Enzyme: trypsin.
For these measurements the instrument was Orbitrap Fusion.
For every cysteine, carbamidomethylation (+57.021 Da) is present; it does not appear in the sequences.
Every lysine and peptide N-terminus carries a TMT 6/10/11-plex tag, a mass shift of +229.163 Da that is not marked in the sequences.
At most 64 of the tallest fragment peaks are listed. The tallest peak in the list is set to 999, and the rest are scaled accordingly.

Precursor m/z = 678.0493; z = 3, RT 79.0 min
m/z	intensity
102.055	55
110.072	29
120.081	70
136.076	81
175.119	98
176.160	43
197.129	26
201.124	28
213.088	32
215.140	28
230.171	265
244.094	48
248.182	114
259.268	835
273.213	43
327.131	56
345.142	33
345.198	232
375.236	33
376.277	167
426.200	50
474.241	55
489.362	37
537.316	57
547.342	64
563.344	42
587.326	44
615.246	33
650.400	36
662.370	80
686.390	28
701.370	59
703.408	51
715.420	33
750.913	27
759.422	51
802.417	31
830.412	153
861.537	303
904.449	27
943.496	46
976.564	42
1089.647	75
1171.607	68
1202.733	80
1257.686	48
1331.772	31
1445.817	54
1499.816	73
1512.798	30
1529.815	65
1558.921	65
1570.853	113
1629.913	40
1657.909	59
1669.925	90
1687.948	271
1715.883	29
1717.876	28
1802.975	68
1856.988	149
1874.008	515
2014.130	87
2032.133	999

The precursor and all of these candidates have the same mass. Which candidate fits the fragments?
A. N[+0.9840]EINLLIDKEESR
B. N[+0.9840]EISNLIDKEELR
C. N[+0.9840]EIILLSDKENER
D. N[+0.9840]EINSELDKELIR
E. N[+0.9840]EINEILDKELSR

E, that is, N[+0.9840]EINEILDKELSR.

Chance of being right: 99%
Fragment annotation:
102.055,E immonium
175.119,y1
230.171,tag ion
345.198,b1
375.236,y3
474.241,b2
587.326,b3
701.370,b4
715.420,LDKE internal
802.417,a5
830.412,b5
861.537,y5
943.496,b6
976.564,y6
1089.647,y7
1171.607,b8
1202.733,y8
1331.772,y9
1445.817,y10
1629.913,a10
1657.909,b10
1669.925,y12-H2O
1687.948,y12
2032.133,parent